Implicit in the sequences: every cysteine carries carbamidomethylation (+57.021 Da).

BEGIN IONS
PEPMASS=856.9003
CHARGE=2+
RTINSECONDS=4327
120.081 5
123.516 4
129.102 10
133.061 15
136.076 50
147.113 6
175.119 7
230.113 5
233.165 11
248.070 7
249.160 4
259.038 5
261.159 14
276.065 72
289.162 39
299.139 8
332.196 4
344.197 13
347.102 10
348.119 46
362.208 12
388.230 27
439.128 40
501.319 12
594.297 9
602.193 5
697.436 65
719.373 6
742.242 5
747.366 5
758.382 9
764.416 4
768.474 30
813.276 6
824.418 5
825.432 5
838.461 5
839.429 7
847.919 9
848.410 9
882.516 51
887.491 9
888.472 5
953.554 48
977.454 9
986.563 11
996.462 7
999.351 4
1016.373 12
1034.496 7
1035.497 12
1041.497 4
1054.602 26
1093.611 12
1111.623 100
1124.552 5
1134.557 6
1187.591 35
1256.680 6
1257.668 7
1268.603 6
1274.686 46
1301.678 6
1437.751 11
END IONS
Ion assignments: y1 +R at 175.119; y3 +GG at 289.162; y4 +V at 388.230; y5 +I at 501.319; y7 +PV at 697.436; y8 +A at 768.474; y9 +N at 882.516; y10 +A at 953.554; y11 +T at 1054.602; y12 +G at 1111.623; y13 +Y at 1274.686; y14 +Y at 1437.751; y14(2+) at 719.373; b2 +DC at 276.065; b3 +Y at 439.128; b4 +Y at 602.193; b9 at 1016.373; y12-H2O at 1093.611; y13-H2O at 1256.680; y13-NH3 at 1257.668; b9-NH3 at 999.351; a2 at 248.070; internal-GTA at 230.113; imm(Y) at 136.076
Best hit: DCYYGTANAPVIVGGR
Chance of being right: 90%
Other contenders: none
Modified residues: only the fixed ones
Chemical formula: C74H113N21O24S
Precursor error: -7.4 ppm
Explained intensity: 65%
Backbone bonds with an ion: 12 of 15
Precursor neutral mass: 1711.786 Da

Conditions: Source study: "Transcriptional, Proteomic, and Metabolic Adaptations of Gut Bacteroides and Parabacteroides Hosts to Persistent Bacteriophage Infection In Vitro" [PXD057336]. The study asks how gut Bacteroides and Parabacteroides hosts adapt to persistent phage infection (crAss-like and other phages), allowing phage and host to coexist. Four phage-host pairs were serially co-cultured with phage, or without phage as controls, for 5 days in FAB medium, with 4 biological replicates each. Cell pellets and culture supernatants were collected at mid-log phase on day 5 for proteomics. The enzyme used for digestion was trypsin. The spectra come from Orbitrap Exploris 480, and fragmentation was by HCD.